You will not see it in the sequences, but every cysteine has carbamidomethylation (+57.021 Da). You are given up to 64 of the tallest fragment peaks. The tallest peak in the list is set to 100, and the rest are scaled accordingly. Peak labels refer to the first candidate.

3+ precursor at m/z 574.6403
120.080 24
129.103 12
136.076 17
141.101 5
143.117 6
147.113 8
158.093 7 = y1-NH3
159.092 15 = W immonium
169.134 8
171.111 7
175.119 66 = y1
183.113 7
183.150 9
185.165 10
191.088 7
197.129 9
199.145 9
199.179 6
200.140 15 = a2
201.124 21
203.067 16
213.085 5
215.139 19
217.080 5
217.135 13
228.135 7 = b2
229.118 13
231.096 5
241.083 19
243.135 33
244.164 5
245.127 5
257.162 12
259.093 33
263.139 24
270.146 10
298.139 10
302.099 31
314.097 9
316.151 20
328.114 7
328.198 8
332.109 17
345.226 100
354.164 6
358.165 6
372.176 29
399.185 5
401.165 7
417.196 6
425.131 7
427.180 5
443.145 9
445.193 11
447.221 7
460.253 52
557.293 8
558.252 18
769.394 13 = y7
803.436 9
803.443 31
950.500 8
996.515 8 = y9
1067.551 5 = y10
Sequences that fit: {"NLAAVWANLAEVGHTR": 0.90}
PTMs: none; Theoretical neutral mass: 1720.9009 Da; Matched intensity: 14%; Bond coverage: 5 of 15; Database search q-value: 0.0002; Protein: ATP-binding protein (SRIMR7_37945, A0ABY3ZCD8); Protein positions: 71-86; Species: Streptomyces rimosus; Neutral mass: 1720.899 Da; Residues whose order the peaks leave open: N1-L2, A3-W6, N8-L9, A10-T15

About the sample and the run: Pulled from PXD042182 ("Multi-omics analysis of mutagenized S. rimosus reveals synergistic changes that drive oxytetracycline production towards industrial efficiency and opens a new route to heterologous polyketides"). The sample is from Streptomyces rimosus subsp. rimosus. Sample details: material: cells. Digestion enzyme: trypsin. The mass spectrometer used for acquisition was Q Exactive HF. Fragment m/z values are singly charged equivalents where a charge could be assigned, and as recorded otherwise.